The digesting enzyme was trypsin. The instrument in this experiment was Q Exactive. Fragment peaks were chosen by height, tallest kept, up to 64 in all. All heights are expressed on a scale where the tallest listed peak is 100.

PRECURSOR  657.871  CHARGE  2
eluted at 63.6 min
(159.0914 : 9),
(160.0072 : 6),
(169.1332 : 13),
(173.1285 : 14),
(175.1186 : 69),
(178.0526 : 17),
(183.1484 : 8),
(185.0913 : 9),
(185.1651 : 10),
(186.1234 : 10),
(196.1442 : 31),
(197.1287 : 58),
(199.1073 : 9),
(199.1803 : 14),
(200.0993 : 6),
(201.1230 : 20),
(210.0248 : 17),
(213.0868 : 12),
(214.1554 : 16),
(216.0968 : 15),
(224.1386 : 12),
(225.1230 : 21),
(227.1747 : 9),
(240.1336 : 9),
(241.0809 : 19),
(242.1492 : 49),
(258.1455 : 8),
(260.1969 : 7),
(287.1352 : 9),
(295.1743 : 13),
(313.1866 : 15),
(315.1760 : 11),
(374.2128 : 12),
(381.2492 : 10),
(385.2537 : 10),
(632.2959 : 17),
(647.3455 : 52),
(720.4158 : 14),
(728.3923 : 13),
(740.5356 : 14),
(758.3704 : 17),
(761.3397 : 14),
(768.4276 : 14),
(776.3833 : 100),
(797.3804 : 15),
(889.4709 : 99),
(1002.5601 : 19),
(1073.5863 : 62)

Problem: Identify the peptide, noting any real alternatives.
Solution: QLALLETNSAVR
How sure: 0.99

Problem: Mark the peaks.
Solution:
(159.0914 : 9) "n/a",
(160.0072 : 6) "n/a",
(169.1332 : 13) "n/a",
(173.1285 : 14) "n/a",
(175.1186 : 69) "y(1)",
(178.0526 : 17) "n/a",
(183.1484 : 8) "n/a",
(185.0913 : 9) "n/a",
(185.1651 : 10) "n/a",
(186.1234 : 10) "n/a",
(196.1442 : 31) "n/a",
(197.1287 : 58) "n/a",
(199.1073 : 9) "n/a",
(199.1803 : 14) "int. LL-CO",
(200.0993 : 6) "n/a",
(201.1230 : 20) "n/a",
(210.0248 : 17) "n/a",
(213.0868 : 12) "n/a",
(214.1554 : 16) "a(2)",
(216.0968 : 15) "int. TN",
(224.1386 : 12) "b(2)-H2O",
(225.1230 : 21) "b(2)-NH3",
(227.1747 : 9) "int. LL",
(240.1336 : 9) "int. SAV-H2O",
(241.0809 : 19) "n/a",
(242.1492 : 49) "b(2)",
(258.1455 : 8) "int. SAV",
(260.1969 : 7) "n/a",
(287.1352 : 9) "n/a",
(295.1743 : 13) "b(3)-H2O",
(313.1866 : 15) "b(3)",
(315.1760 : 11) "n/a",
(374.2128 : 12) "n/a",
(381.2492 : 10) "n/a",
(385.2537 : 10) "n/a",
(632.2959 : 17) "n/a",
(647.3455 : 52) "y(6)",
(720.4158 : 14) "n/a",
(728.3923 : 13) "n/a",
(740.5356 : 14) "n/a",
(758.3704 : 17) "y(7)-H2O",
(761.3397 : 14) "n/a",
(768.4276 : 14) "n/a",
(776.3833 : 100) "y(7)",
(797.3804 : 15) "n/a",
(889.4709 : 99) "y(8)",
(1002.5601 : 19) "y(9)",
(1073.5863 : 62) "y(10)"

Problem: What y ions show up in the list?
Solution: y1, y6, y7, y8, y9 and y10.